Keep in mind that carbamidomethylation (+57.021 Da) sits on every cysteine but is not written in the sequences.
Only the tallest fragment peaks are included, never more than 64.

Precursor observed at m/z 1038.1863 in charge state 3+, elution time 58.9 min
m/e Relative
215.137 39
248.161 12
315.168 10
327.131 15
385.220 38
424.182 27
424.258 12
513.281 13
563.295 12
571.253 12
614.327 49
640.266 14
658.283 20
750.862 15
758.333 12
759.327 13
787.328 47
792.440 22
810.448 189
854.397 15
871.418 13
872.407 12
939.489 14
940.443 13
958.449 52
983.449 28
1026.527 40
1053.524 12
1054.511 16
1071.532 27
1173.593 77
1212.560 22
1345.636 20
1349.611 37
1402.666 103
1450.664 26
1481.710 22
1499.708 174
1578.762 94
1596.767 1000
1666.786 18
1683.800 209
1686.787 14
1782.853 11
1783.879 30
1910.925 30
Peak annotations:
248.161 y2
385.220 y3
513.281 y4
614.327 y5
810.448 y7
939.489 y8
1026.527 y9
1173.593 y10
1345.636 y12
1402.666 y13
1499.708 y14
1596.767 y15
1683.800 y16
1782.853 y17
1910.925 y19
215.137 b2
792.440 y7-H2O
1481.710 y14-H2O
1578.762 y15-H2O
1666.786 y16-NH3
758.333 b8-H2O
871.418 b9-H2O
872.407 b9-NH3
958.449 b10-H2O
1071.532 b11-H2O
315.168 int(LSN)
327.131 int(PGGD)
424.182 int(PPGGD)
563.295 int(PVTQH)
571.253 int(PPGGDF)
Peptide: TLSNSEGSISIIGAVSPPGGDFSEPVTQHTK
ID confidence: almost certain, 99%
Modifications: none
Elemental formula: C134H214N36O49
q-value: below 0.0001
Neutral mass: 3111.537 Da

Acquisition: Conditions of this sample: organism: Treponema phagedenis; material: cell pellet. Enzyme: trypsin. Run on Q Exactive.